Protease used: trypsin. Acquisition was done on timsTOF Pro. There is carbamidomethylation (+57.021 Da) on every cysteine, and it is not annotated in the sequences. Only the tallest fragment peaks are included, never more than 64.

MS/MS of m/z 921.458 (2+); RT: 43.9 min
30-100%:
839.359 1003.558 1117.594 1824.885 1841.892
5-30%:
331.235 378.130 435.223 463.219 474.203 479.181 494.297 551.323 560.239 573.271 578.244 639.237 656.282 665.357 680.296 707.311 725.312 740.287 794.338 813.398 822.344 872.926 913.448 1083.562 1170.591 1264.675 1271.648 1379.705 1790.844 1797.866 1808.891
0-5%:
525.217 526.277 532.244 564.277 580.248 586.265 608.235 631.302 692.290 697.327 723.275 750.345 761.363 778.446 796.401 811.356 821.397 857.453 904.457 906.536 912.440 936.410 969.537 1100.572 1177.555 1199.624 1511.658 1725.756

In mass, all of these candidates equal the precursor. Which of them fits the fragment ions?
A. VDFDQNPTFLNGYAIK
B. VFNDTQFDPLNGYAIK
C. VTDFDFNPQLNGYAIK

C, VTDFDFNPQLNGYAIK. b and y ions matched in the spectrum: 7 for A, 7 for B and 17 for C.

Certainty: 99%
Identified fragments:
1003.558: y9
839.359: b7
1117.594: y10
665.357: y6
578.244: b5
725.312: b6
822.344: b7-NH3
551.323: y5
463.219: b4
707.311: b6-H2O
435.223: a4
331.235: y3
1264.675: y11
560.239: b5-H2O
479.181: TDFD internal
1379.705: y12
378.130: DFD internal
494.297: y4
1177.555: b10
912.440: precursor-H2O^2
1511.658: b13
1100.572: y10-NH3
778.446: y7
936.410: b8
821.397: y14^2